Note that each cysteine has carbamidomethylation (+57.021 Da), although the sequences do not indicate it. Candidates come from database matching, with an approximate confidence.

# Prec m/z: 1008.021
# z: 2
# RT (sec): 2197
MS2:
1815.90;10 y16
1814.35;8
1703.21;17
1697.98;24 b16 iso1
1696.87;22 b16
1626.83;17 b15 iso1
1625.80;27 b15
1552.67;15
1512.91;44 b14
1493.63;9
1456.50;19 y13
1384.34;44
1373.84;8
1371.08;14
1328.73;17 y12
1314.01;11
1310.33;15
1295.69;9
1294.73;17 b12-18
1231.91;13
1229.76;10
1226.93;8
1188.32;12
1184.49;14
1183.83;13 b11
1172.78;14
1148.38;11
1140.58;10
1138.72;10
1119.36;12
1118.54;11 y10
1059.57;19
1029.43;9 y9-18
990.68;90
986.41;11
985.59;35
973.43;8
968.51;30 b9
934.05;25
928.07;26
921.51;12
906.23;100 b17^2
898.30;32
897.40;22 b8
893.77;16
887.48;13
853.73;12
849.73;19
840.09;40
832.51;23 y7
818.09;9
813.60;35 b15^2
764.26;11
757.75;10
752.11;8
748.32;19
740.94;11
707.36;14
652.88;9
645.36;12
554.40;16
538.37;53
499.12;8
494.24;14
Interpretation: KALVM(+15.99)QPLASQEAEIANW (99%)
PTMs: oxidation on M5
Calculated monoisotopic mass: 2014.0194 Da
Share of listed intensity explained: 35%
Protein match: Pyruvate:ferredoxin oxidoreductase (nifJ_3, A0A136WEC6)
Species: Anaerotignum neopropionicum
Precursor neutral mass: 2014.027 Da
Peptide ends: one end was not made by the enzyme
Residues the ladder does not order: K1-A2, L3-M5, P7-L8, S10-Q11, E12-E14

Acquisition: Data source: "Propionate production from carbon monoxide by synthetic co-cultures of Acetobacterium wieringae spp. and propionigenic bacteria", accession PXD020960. Species listed for the study: Acetobacterium wieringae and Anaerotignum neopropionicum DSM 3847. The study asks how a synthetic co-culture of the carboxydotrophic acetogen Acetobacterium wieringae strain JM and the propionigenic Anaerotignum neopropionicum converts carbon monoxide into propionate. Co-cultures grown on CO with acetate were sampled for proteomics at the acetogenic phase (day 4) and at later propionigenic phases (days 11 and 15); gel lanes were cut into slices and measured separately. Proteolysis: trypsin. The spectra come from LTQ Orbitrap, and fragmentation was by CID. Low-resolution MS/MS; allow 0.5 m/z on fragment masses.